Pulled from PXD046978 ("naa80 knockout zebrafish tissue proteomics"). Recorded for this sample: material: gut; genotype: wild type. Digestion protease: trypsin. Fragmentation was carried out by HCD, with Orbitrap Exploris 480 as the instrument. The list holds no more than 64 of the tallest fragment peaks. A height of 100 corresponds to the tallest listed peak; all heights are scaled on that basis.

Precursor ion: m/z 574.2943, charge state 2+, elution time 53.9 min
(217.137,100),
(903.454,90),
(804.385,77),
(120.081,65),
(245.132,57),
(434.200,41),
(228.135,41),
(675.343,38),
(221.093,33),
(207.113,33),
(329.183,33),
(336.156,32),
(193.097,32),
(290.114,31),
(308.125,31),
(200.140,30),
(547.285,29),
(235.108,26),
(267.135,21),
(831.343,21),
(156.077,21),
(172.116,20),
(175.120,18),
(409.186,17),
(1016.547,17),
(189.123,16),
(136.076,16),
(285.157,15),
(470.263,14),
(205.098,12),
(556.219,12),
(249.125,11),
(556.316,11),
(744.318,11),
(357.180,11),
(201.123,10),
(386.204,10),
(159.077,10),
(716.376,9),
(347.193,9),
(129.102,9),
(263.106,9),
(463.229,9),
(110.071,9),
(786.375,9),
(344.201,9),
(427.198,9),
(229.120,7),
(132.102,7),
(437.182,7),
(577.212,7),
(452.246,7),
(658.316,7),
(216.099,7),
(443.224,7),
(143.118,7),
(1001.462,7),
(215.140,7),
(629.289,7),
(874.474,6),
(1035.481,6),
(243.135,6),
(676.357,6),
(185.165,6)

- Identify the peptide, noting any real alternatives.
  MLVEQIGSDR (confident)

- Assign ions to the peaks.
  - 217.137: a2
- 903.454: y8
- 804.385: y7
- 245.132: b2
- 434.200: y4
- 675.343: y6
- 547.285: y5
- 175.120: y1
- 1016.547: y9
- 470.263: int. LVEQ
- 357.180: int. VEQ
- 386.204: int. QIGS
- 786.375: y7-H2O
- 344.201: b3
- 658.316: y6-NH3
- 443.224: y8-H2O++

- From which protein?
  Amine oxidase (si:ch211-127i16.2, A0A8M9Q381), residues 229 to 238.

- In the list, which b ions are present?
  b2 and b3.

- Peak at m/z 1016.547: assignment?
  That's y9 at m/z 1016.547, in other words the last 9 residues (LVEQIGSDR), charge 1+.